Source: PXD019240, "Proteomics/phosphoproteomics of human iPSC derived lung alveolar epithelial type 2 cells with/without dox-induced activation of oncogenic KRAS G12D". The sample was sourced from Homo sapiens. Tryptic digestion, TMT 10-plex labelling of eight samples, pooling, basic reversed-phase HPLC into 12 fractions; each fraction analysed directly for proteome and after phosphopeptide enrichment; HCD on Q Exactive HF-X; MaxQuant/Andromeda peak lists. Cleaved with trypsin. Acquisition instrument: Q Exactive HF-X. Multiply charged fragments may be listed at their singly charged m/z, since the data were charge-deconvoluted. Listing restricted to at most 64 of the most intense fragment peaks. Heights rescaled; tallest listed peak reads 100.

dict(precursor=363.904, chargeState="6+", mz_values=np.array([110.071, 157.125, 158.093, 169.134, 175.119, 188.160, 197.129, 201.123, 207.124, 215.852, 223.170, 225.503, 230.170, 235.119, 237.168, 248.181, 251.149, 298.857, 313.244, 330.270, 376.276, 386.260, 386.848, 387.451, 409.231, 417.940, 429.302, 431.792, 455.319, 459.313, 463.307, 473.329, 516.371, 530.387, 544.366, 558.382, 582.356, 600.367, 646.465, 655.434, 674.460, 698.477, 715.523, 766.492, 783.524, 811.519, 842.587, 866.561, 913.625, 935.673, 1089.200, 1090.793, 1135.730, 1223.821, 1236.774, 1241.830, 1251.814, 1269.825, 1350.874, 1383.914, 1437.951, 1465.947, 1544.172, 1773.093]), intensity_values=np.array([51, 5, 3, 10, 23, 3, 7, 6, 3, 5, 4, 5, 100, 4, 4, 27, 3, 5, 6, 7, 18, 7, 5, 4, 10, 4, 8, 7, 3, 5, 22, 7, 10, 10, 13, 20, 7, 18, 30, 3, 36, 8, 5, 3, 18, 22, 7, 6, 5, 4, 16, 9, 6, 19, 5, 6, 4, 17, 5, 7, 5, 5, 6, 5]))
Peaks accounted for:
- 376.28: y1+
- 463.31: y2+
- 600.37: y3+
- 674.46: b2+
- 811.52: b3+
- 1269.83: b5+
- 1465.95: b7+
- 582.36: y3-H2O+
- 1251.81: b5-H2O+
- 646.47: a2+
- 783.52: a3+
- 1241.83: a5+
- 1437.95: a7+
- 655.43: int TK[TMT6plex]PV
- 110.07: imm(H)
- 230.17: tag ion
Sequence: [TMT6plex]-SK[TMT6plex]HTK[TMT6plex]PVIHSK[TMT6plex] (secure, 99%)
PTMs: a TMT 6/10/11-plex tag on the N-terminus, a TMT 6/10/11-plex tag on K2, a TMT 6/10/11-plex tag on K5 and a TMT 6/10/11-plex tag on K11 | Molecular formula: C88[13C]16H176N22[15N]4O23 | Share of listed intensity explained: 50% | Protein's organism: Homo sapiens | Residues the ladder does not order: S1-K2, T4-K5, P6-V7